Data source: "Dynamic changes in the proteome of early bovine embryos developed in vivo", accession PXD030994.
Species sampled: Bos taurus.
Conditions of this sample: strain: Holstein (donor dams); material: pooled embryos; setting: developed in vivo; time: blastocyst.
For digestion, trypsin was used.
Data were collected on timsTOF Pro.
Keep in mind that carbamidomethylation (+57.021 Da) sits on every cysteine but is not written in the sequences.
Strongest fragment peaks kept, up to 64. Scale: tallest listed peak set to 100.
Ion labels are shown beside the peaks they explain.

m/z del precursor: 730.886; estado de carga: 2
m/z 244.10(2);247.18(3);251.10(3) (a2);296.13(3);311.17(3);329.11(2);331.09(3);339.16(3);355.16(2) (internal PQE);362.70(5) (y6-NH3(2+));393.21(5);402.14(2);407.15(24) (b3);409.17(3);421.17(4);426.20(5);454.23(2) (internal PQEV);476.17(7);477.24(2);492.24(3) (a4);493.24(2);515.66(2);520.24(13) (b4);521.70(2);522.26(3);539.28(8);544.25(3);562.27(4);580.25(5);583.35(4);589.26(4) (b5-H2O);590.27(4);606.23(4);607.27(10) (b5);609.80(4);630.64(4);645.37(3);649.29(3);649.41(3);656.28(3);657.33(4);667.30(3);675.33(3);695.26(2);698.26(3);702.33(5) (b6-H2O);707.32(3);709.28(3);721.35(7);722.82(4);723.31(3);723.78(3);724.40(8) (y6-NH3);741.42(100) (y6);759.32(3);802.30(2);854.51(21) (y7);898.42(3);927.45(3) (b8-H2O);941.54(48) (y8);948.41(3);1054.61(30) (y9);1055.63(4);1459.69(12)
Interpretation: YDQLSIPQEVLR
How sure: highly likely
Modified residues: none
Elemental formula: C65H105N17O21
Monoisotopic mass: 1459.7671 Da
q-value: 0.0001
Protein: Rho GTPase activating protein 8 (ARHGAP8, A0AAA9TH67)
Protein positions: 254-265
Order taken from the database: Y1-Q3, P7-R12